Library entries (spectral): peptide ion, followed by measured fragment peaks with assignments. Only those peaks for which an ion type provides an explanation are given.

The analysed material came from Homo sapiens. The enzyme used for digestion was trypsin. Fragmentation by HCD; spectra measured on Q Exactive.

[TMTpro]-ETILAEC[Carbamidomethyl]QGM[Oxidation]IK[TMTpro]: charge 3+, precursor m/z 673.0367
648.388=1.00 = b3
451.320=0.90 = y1
761.472=0.67 = b4
535.305=0.52 = b2
832.510=0.41 = b5
564.404=0.41 = y2
704.462=0.26 = y4-64
434.257=0.24 = b1
961.552=0.23 = b6
620.393=0.18 = a3
289.096=0.14 = internal-C[Carbamidomethyl]Q
630.377=0.13 = b3-18
102.055=0.12 = E immonium
305.214=0.12 = whole tag
768.461=0.11 = y4
201.087=0.10 = internal-AE
346.118=0.09 = internal-C[Carbamidomethyl]QG
647.441=0.09 = y3-64
517.293=0.08 = b2-18
101.071=0.07 = Q immonium
205.064=0.06 = internal-GM[Oxidation]
185.128=0.05 = internal-LA
733.477=0.05 = a4
406.261=0.05 = a1
Estimated confidence: 0.99

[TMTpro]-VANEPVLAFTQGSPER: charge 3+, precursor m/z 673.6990
718.405=1.00 = b4
589.363=0.37 = b3
120.081=0.28 = F immonium
404.283=0.26 = b1
992.479=0.25 = y9
914.526=0.24 = b6
921.442=0.23 = y8
545.267=0.22 = y5
774.374=0.22 = y7
169.133=0.21 = internal-PV-28
475.320=0.19 = b2
1105.564=0.19 = y10
384.188=0.17 = y3-17
175.119=0.17 = y1
199.108=0.17 = internal-EP-28
102.055=0.14 = E immonium
197.128=0.12 = internal-PV
401.214=0.12 = y3
690.411=0.11 = a4
305.214=0.09 = whole tag
376.288=0.08 = a1
488.246=0.07 = y4
227.102=0.06 = internal-EP
Estimated confidence: 0.99